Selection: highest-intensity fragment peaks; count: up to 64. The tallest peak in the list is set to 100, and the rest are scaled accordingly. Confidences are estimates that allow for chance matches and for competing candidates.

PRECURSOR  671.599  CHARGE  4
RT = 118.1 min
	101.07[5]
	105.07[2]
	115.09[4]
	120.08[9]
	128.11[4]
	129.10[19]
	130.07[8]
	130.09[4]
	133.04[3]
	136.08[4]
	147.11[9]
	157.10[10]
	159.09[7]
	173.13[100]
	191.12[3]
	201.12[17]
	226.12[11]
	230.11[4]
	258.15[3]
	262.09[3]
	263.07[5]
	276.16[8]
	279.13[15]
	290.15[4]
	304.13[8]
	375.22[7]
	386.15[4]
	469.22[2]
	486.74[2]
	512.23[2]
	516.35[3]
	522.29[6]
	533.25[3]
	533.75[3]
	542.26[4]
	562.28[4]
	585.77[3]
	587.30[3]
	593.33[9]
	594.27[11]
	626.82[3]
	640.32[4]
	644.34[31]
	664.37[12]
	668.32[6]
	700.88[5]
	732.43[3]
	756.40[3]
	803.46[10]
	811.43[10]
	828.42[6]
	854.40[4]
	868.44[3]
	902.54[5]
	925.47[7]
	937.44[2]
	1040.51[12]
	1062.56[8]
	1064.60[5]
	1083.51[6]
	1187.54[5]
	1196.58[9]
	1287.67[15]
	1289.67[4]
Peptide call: SITC[Carbamidomethyl]IHGVWTQLPQC[Carbamidomethyl]VATDQLKK
Confidence: 90%
Mods: carbamidomethylation on C4 and carbamidomethylation on C15; Monoisotopic mass: 2682.3622 Da; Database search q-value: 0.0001
Peak identities: 101.07 [immonium Q], 129.10 [y1-H2O], 130.09 [y1-NH3], 133.04 [immonium C(cam)], 147.11 [y1], 159.09 [immonium W], 173.13 [a2], 201.12 [b2], 226.12 [int PQ], 230.11 [int TQ], 262.09 [int TC[Carbamidomethyl]], 386.15 [int PQC[Carbamidomethyl]], 512.23 [int TC[Carbamidomethyl]IH], 516.35 [y4], 587.30 [y10-NH3^2+], 644.34 [y11^2+], 700.88 [y12^2+], 732.43 [y6], 756.40 [y13-NH3^2+], 803.46 [y7], 828.42 [y21^3+], 868.44 [b8], 1062.56 [y9], 1196.58 [b21-NH3^2+], 1287.67 [y11], 1289.67 [y22-H2O^2+]
Likely also present: GVM[Oxidation]DNFAAFVEK (2+, m/z 672.32): 157.10 [b2], 276.16 [y2], 304.13 [b3], 375.22 [y3], 522.29 [y4], 593.33 [y5], 664.37 [y6], 811.43 [y7], 925.47 [y8], 1040.51 [y9], 1187.54 [y10]

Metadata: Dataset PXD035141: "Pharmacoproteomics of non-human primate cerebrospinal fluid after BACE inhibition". Sample: Macaca mulatta. Conditions of this sample: material: cerebrospinal fluid. Digested with trypsin. Fragmentation was carried out by HCD, with Q Exactive as the instrument.